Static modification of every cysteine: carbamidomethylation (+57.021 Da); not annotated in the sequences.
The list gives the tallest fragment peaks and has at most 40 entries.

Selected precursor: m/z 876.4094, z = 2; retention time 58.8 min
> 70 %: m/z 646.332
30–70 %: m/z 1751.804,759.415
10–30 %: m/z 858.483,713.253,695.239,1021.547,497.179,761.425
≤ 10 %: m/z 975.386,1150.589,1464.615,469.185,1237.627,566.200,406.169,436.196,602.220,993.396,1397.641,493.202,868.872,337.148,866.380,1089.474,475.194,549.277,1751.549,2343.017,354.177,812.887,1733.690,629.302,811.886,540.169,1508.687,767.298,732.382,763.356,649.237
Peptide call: EPQCSEYVLPICTR [high]
Mods: only the fixed ones; Monoisotopic mass: 1750.8018 Da; Precursor mass error: +1.4 ppm; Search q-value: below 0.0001
Annotated peaks: b3-18 (337.148); y3 (436.196); b4-18 (497.179); y4 (549.277); b5 (602.220); y5-17 (629.302); y5 (646.332); b6-18 (713.253); y6 (759.415); y12^2 (763.356); y13^2 (811.886); y7 (858.483); b8-18 (975.386); b8 (993.396); y8 (1021.547); y9 (1150.589); y10 (1237.627); y11 (1397.641); y12-17 (1508.687); p (1751.804)

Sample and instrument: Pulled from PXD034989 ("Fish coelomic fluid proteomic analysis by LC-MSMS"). Cleavage enzyme: trypsin. These spectra were measured on timsTOF Pro.